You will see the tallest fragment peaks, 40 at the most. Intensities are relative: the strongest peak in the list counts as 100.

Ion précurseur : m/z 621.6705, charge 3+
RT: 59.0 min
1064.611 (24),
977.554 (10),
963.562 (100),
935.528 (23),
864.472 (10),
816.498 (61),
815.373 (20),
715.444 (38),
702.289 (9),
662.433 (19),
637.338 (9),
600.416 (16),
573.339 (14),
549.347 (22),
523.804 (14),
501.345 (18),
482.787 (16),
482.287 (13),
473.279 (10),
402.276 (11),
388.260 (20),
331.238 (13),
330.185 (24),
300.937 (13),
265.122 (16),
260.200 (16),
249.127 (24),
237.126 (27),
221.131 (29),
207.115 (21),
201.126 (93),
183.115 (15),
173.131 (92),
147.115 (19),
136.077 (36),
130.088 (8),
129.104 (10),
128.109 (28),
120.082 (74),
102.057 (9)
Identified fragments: 147.12 (y1 +K), 260.20 (y2 +L), 331.24 (y3 +A), 402.28 (y4 +A), 549.35 (y5 +F), 662.43 (y6 +L), 935.53 (y9 +GSE), 702.29 (b6), 815.37 (b7 +L), 129.10 (y1-H2O), 130.09 (y1-NH3), 207.12 (a2), 102.06 (imm(E)), 120.08 (imm(F)), 136.08 (imm(Y))
Best hit: AYTNHDLLGSELFAALK
Chance of being right: 0.99
Could also be: none
Chemical formula: C85H131N21O26
Monoisotopic mass: 1861.9574 Da
Matched intensity: 30%
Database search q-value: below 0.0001
Observed mass: 1861.990 Da
Order taken from the database: A1-D6, G9-E11

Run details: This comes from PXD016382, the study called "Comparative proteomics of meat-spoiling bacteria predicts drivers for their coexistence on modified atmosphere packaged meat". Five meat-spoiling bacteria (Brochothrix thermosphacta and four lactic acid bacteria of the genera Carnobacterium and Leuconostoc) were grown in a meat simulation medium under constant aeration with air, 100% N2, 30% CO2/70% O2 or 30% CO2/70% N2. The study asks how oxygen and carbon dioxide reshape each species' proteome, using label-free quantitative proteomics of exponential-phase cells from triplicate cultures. Recorded for this sample: material: bacterial cells; medium: meat simulation medium; time: exponential growth phase. The protease here was trypsin. Mass spectrometer: Q Exactive HF-X. Fragmentation method: HCD.